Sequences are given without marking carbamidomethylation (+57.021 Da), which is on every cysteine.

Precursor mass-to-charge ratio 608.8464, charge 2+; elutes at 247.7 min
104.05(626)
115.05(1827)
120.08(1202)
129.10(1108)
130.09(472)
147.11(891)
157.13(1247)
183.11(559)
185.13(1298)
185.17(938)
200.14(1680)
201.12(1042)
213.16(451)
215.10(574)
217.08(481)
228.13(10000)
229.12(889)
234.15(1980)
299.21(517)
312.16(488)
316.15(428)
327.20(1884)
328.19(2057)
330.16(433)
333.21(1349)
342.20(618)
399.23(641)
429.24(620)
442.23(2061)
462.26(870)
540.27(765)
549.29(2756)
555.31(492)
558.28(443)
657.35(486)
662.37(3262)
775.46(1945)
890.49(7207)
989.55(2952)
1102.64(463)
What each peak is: 147.11 -> y1 | 234.15 -> y2 | 333.21 -> y3 | 462.26 -> y4 | 549.29 -> y5 | 662.37 -> y6 | 775.46 -> y7 | 890.49 -> y8 | 989.55 -> y9 | 1102.64 -> y10 | 115.05 -> b1 | 228.13 -> b2 | 327.20 -> b3 | 442.23 -> b4 | 555.31 -> b5 | 129.10 -> y1-18 | 130.09 -> y1-17 | 200.14 -> a2 | 299.21 -> a3 | 183.11 -> int(LS-18) | 185.17 -> int(LV-28) | 201.12 -> int(LS) | 213.16 -> int(LV) | 215.10 -> int(VD) | 217.08 -> int(SE) | 229.12 -> int(DI) | 312.16 -> int(LSE-18) | 316.15 -> int(SEV) | 328.19 -> int(LVD) | 330.16 -> int(LSE) | 342.20 -> int(DIL) | 429.24 -> int(DILS)
Best hit: (carb)-ALVDILSEVSK [very high, 99%]
PTMs: carbamylation on the N-terminus | Elemental formula: C53H93N13O19 | Calculated mass: 1215.6711 Da | Error: +5.9 ppm | Intensity explained: 89% | Protein: Myb-binding protein 1A (MYBBP1A, Q9BQG0) | Location: 180-190 | Neutral mass: 1215.678 Da

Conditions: The sample analysed here came from Homo sapiens. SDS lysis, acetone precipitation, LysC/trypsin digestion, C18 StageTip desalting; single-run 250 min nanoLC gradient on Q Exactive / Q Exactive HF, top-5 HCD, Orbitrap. Experimental condition: material: cell line; strain: IGROV1. Proteins were cut into peptides with trypsin. The spectra were recorded with HCD fragmentation.